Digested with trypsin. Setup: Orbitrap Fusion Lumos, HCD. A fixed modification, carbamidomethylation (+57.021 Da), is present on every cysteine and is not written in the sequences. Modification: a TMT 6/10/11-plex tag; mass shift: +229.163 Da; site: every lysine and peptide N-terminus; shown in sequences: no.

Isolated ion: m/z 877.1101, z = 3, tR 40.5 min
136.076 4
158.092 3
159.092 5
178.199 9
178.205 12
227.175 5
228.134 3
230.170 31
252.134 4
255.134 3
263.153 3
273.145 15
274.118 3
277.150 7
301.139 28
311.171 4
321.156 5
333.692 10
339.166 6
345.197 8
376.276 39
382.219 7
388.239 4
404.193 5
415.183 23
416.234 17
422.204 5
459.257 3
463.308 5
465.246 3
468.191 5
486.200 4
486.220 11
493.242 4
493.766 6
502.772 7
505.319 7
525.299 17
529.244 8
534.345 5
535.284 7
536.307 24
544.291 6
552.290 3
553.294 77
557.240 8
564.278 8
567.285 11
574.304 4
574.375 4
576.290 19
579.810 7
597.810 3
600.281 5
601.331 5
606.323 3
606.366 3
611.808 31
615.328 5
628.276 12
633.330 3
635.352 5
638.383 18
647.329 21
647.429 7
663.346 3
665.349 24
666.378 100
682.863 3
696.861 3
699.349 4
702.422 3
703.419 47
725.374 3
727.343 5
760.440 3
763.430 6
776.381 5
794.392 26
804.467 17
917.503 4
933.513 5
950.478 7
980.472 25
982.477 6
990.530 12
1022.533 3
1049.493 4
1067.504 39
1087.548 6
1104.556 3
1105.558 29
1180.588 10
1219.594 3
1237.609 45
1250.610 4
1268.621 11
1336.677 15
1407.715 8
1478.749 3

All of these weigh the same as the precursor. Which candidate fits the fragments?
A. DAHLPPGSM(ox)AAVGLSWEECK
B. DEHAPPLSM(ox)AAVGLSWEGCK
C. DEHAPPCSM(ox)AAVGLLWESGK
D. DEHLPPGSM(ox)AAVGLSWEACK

Answer A: DAHLPPGSM(ox)AAVGLSWEECK. Matched fragment ions of the b and y series: 28 for A, 3 for B, 2 for C and 3 for D.

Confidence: 99%
Assignments: 159.092 is W immonium, 228.134 is internal-AVG, 230.170 is whole tag, 252.134 is internal-PPG, 274.118 is internal-SW, 277.150 is b3^2, 333.692 is b4^2, 339.166 is internal-PPGS, 345.197 is b1, 376.276 is y1, 382.219 is b5^2, 388.239 is a2, 416.234 is b2, 459.257 is b7^2, 486.200 is internal-PPGSM(ox), 493.766 is b8-H2O^2, 502.772 is b8^2, 525.299 is a3, 535.284 is b3-H2O, 536.307 is y2, 553.294 is b3, 557.240 is internal-PPGSM(ox)A, 567.285 is b9-H2O^2, 576.290 is b9^2, 611.808 is b10^2, 638.383 is a4, 647.329 is b11^2, 665.349 is y3, 666.378 is b4, 696.861 is b12^2, 725.374 is b13^2, 763.430 is b5, 776.381 is y4-H2O, 794.392 is y4, 917.503 is b7, 950.478 is y16-CH4SO^2, 980.472 is y5, 982.477 is y16^2, 1049.493 is y6-H2O, 1067.504 is y6, 1180.588 is y7, 1219.594 is y8-H2O, 1237.609 is y8, 1336.677 is y9, 1407.715 is y10, 1478.749 is y11